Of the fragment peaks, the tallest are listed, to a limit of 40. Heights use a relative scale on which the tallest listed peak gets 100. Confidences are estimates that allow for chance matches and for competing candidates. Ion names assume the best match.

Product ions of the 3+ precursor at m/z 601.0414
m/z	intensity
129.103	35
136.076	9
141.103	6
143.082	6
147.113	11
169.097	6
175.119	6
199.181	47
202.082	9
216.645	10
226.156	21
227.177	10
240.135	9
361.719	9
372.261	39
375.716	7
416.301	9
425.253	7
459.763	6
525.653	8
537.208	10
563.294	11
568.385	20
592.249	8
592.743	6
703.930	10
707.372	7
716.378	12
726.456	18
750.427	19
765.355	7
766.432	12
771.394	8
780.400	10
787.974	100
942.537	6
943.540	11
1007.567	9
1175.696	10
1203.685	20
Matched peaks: 147.113 (y1), 372.261 (y3), 568.385 (y5), 726.456 (y7), 703.930 (y14²⁺), 787.974 (y16²⁺), 525.653 (y16³⁺), 227.177 (b2), 129.103 (y1-H2O), 199.181 (a2), 141.103 (internal PA-CO), 169.097 (internal PA), 226.156 (internal PK)
Possible peptides:
1. LIPAPRGTGIVSAPVPKK, fairly confident, 90%
Theoretical neutral mass: 1800.0985 Da
Precursor error: +2.1 ppm

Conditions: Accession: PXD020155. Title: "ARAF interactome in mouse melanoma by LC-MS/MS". The origin of the sample is Mus musculus. enzyme=trypsin. Which instrument and fragmentation? Q Exactive HF-X and HCD.